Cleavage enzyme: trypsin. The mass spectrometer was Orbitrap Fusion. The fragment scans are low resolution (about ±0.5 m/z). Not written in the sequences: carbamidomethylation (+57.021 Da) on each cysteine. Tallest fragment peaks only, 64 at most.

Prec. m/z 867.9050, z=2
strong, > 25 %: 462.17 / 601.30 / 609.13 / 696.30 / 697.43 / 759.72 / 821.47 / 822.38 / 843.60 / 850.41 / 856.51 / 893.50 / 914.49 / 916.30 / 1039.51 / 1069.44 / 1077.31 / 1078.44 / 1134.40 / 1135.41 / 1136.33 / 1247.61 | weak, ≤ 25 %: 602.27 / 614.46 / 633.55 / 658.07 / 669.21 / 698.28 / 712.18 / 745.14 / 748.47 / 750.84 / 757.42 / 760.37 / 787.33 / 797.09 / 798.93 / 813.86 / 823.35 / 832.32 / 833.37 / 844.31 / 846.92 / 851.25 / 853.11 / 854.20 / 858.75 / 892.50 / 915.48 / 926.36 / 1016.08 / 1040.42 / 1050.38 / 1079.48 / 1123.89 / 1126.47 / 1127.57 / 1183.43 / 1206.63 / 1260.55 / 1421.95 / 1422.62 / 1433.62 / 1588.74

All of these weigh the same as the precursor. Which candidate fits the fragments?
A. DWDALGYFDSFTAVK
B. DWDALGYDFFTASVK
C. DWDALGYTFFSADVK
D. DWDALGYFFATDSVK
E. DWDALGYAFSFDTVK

Option: E; peptide: DWDALGYAFSFDTVK. How many b and y ions match? 9 for A, 10 for B, 11 for C, 9 for D and 16 for E.

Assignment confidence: confident, 99%
Ions assigned: y4 at 462.17; y5 at 609.13; y6 at 696.30; y7 at 843.60; y8 at 914.49; y9 at 1077.31; y10 at 1134.40; y11 at 1247.61; y13 at 1433.62; b5 at 601.30; b6 at 658.07; b7 at 821.47; b8 at 892.50; b9 at 1039.51; b10 at 1126.47; b14 at 1588.74; prec-H2O 2+ at 858.75; b5 isotope at 602.27; y6 isotope at 697.43; y8 isotope at 915.48; b9 isotope at 1040.42; y9 isotope at 1078.44; y10 isotope at 1135.41